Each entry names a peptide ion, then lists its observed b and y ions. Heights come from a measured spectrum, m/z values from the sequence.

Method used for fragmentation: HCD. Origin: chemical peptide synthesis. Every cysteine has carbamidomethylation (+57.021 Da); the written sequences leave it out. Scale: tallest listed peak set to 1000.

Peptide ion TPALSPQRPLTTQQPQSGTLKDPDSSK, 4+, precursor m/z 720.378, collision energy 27
m=147.113 i=42 y(1)+
m=199.108 i=302 b(2)+
m=234.145 i=31 y(2)+
m=270.145 i=406 b(3)+
m=321.177 i=156 y(3)+
m=383.229 i=229 b(4)+
m=388.693 i=10 y(7)++
m=426.240 i=42 b(8)++
m=445.235 i=10 y(8)++
m=470.261 i=188 b(5)+
m=495.759 i=10 y(9)++
m=524.269 i=21 y(10)++
m=531.309 i=21 b(10)++
m=533.257 i=552 y(5)+
m=567.786 i=42 y(11)++
m=581.833 i=21 b(11)++
m=632.356 i=31 b(12)++
m=648.284 i=73 y(6)+
m=680.341 i=333 y(13)++
m=695.372 i=1000 b(7)+
m=696.386 i=73 b(13)++
m=728.713 i=21 y(20)+++
m=744.370 i=31 y(14)++
m=760.415 i=156 b(14)++
m=771.400 i=21 y(21)+++
m=776.378 i=73 y(7)+
m=782.752 i=208 b(22)+++
m=803.750 i=573 y(22)+++
m=808.400 i=10 y(15)++
m=832.761 i=719 y(23)+++
m=853.445 i=73 b(24)+++
m=858.924 i=21 y(16)++
m=870.456 i=354 y(24)+++
m=872.971 i=21 b(16)++
m=882.456 i=21 b(25)+++
m=889.463 i=42 y(8)+
m=894.135 i=396 y(25)+++
m=909.447 i=31 y(17)++
m=926.486 i=62 y(26)+++
m=990.510 i=21 y(9)+
m=1014.516 i=31 y(19)++
m=1047.532 i=42 y(10)+
m=1134.564 i=73 y(11)+
m=1359.675 i=73 y(13)+

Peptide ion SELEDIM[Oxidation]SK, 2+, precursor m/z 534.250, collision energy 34
m=147.113 i=60 y(1)+
m=217.082 i=1000 b(2)+
m=234.145 i=180 y(2)+
m=330.166 i=80 b(3)+
m=381.180 i=330 y(3)+
m=426.213 i=20 y(7)++
m=494.264 i=220 y(4)+
m=609.291 i=390 y(5)+
m=738.334 i=400 y(6)+
m=851.418 i=340 y(7)+

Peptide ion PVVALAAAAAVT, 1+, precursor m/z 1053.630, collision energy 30
m=197.128 i=240 b(2)+
m=296.197 i=520 b(3)+
m=367.234 i=920 b(4)+
m=480.318 i=620 b(5)+
m=551.355 i=900 b(6)+
m=622.392 i=1000 b(7)+
m=693.429 i=990 b(8)+
m=764.466 i=730 b(9)+
m=835.504 i=250 b(10)+

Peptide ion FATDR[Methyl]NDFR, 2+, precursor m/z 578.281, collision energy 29
m=175.119 i=70 y(1)+
m=219.113 i=30 b(2)+
m=322.187 i=1000 y(2)+
m=361.191 i=130 y(5)++
m=551.257 i=10 y(4)+
m=834.374 i=870 b(7)+
m=981.442 i=30 b(8)+

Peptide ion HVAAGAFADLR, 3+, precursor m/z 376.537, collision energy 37
m=175.119 i=320 y(1)+
m=237.135 i=270 b(2)+
m=288.203 i=1000 y(2)+
m=308.172 i=70 b(3)+
m=379.209 i=40 b(4)+
m=403.230 i=150 y(3)+
m=436.230 i=170 b(5)+
m=474.267 i=160 y(4)+
m=507.267 i=100 b(6)+
m=621.336 i=50 y(5)+

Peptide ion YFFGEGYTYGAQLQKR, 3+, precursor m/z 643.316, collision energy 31
m=175.119 i=150 y(1)+
m=303.214 i=50 y(2)+
m=311.139 i=370 b(2)+
m=400.741 i=50 y(7)++
m=431.272 i=100 y(3)+
m=458.207 i=10 b(3)+
m=482.272 i=80 y(8)++
m=532.796 i=150 y(9)++
m=544.357 i=120 y(4)+
m=614.328 i=100 y(10)++
m=642.838 i=550 y(11)++
m=672.415 i=150 y(5)+
m=707.360 i=130 y(12)++
m=735.870 i=650 y(13)++
m=743.452 i=110 y(6)+
m=800.474 i=570 y(7)+
m=809.405 i=1000 y(14)++
m=882.939 i=180 y(15)++
m=963.537 i=430 y(8)+
m=1064.585 i=530 y(9)+
m=1227.648 i=70 y(10)+
m=1284.670 i=110 y(11)+
m=1470.734 i=20 y(13)+

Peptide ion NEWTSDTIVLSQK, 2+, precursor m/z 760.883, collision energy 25
m=147.113 i=70 y(1)+
m=244.093 i=520 b(2)+
m=275.171 i=30 y(2)+
m=362.203 i=310 y(3)+
m=430.172 i=420 b(3)+
m=475.287 i=240 y(4)+
m=531.220 i=160 b(4)+
m=574.356 i=180 y(5)+
m=639.340 i=200 y(11)++
m=687.440 i=40 y(6)+
m=788.488 i=100 y(7)+
m=903.515 i=150 y(8)+
m=990.547 i=530 y(9)+
m=1046.479 i=30 b(9)+
m=1091.594 i=1000 y(10)+
m=1277.674 i=700 y(11)+

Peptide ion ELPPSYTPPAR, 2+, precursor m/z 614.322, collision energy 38
m=175.119 i=190 y(1)+
m=243.134 i=60 b(2)+
m=343.209 i=40 y(3)+
m=440.262 i=620 y(4)+
m=444.732 i=390 y(8)++
m=493.259 i=740 y(9)++
m=541.309 i=290 y(5)+
m=704.373 i=370 y(6)+
m=791.405 i=680 y(7)+
m=888.457 i=1000 y(8)+
m=985.510 i=220 y(9)+

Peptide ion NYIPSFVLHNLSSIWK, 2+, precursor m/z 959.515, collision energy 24
m=147.113 i=20 y(1)+
m=278.114 i=400 b(2)+
m=333.192 i=80 y(2)+
m=391.198 i=480 b(3)+
m=620.340 i=20 y(5)+
m=722.351 i=20 b(6)+
m=764.420 i=1000 y(13)++
m=820.962 i=180 y(14)++
m=847.467 i=50 y(7)+
m=984.526 i=90 y(8)+
m=1071.562 i=20 b(9)+
m=1097.610 i=80 y(9)+
m=1196.679 i=80 y(10)+
m=1343.747 i=20 y(11)+
m=1430.779 i=20 y(12)+
m=1527.832 i=480 y(13)+
m=1585.837 i=20 b(14)+

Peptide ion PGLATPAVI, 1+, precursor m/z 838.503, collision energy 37
m=155.081 i=580 b(2)+
m=231.170 i=130 y(2)+
m=268.166 i=1000 b(3)+
m=302.207 i=10 y(3)+
m=339.203 i=320 b(4)+
m=399.260 i=140 y(4)+
m=440.250 i=110 b(5)+
m=500.308 i=20 y(5)+
m=537.303 i=20 b(6)+
m=608.340 i=30 b(7)+

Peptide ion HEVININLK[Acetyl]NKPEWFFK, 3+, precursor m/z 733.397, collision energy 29
m=147.113 i=350 y(1)+
m=267.109 i=1000 b(2)+
m=294.181 i=530 y(2)+
m=366.177 i=420 b(3)+
m=410.719 i=30 b(7)++
m=427.216 i=20 y(6)++
m=441.250 i=250 y(3)+
m=467.261 i=30 b(8)++
m=479.261 i=250 b(4)+
m=491.263 i=30 y(7)++
m=548.285 i=20 y(8)++
m=552.314 i=30 b(9)++
m=593.304 i=410 b(5)+
m=627.329 i=230 y(4)+
m=633.338 i=90 y(9)++
m=689.880 i=150 y(10)++
m=706.388 i=420 b(6)+
m=746.901 i=140 y(11)++
m=756.372 i=30 y(5)+
m=786.431 i=120 b(13)++
m=803.443 i=130 y(12)++
m=820.431 i=370 b(7)+
m=853.424 i=950 y(6)+
m=860.464 i=220 y(13)++
m=879.470 i=40 b(14)++
m=917.007 i=280 y(14)++
m=933.515 i=320 b(8)+
m=953.005 i=40 b(15)++
m=966.541 i=580 y(15)++
m=981.519 i=200 y(7)+
m=1026.539 i=30 b(16)++
m=1031.062 i=350 y(16)++
m=1095.562 i=410 y(8)+
m=1103.621 i=190 b(9)+
m=1217.664 i=120 b(10)+
m=1265.668 i=190 y(9)+
m=1378.752 i=120 y(10)+
m=1492.795 i=90 y(11)+

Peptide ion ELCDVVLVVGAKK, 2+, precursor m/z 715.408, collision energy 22
m=147.113 i=80 y(1)+
m=243.134 i=200 b(2)+
m=275.208 i=80 y(2)+
m=346.245 i=30 y(3)+
m=403.165 i=130 b(3)+
m=403.266 i=310 y(4)+
m=502.335 i=290 y(5)+
m=518.192 i=180 b(4)+
m=594.344 i=1000 y(11)++
m=601.403 i=250 y(6)+
m=617.260 i=280 b(5)+
m=650.886 i=180 y(12)++
m=714.487 i=510 y(7)+
m=813.556 i=770 y(8)+
m=829.412 i=140 b(7)+
m=912.624 i=220 y(9)+
m=928.481 i=130 b(8)+
m=1027.651 i=370 y(10)+
m=1155.608 i=30 b(11)+
m=1187.682 i=380 y(11)+

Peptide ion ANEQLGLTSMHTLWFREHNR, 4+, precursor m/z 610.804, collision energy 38
m=175.119 i=680 y(1)+
m=186.087 i=480 b(2)+
m=289.162 i=70 y(2)+
m=315.130 i=300 b(3)+
m=426.221 i=220 y(3)+
m=429.720 i=60 y(6)++
m=465.906 i=160 y(10)+++
m=522.760 i=40 y(7)++
m=555.263 i=60 y(4)+
m=556.273 i=50 b(5)+
m=572.279 i=170 y(13)+++
m=579.302 i=310 y(8)++
m=628.981 i=50 y(15)+++
m=629.317 i=140 b(16)+++
m=629.826 i=560 y(9)++
m=698.355 i=580 y(10)++
m=698.848 i=510 b(13)++
m=763.875 i=400 y(11)++
m=807.391 i=830 y(12)++
m=857.915 i=1000 y(13)++
m=858.433 i=990 y(6)+
m=914.458 i=190 b(9)+
m=942.968 i=550 y(15)++
m=943.473 i=720 b(16)++
m=999.510 i=230 y(16)++

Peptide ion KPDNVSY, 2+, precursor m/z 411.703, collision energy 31
m=182.081 i=1000 y(1)+
m=226.155 i=110 b(2)+
m=269.113 i=290 y(2)+
m=455.225 i=340 b(4)+
m=554.293 i=590 b(5)+
m=641.325 i=250 b(6)+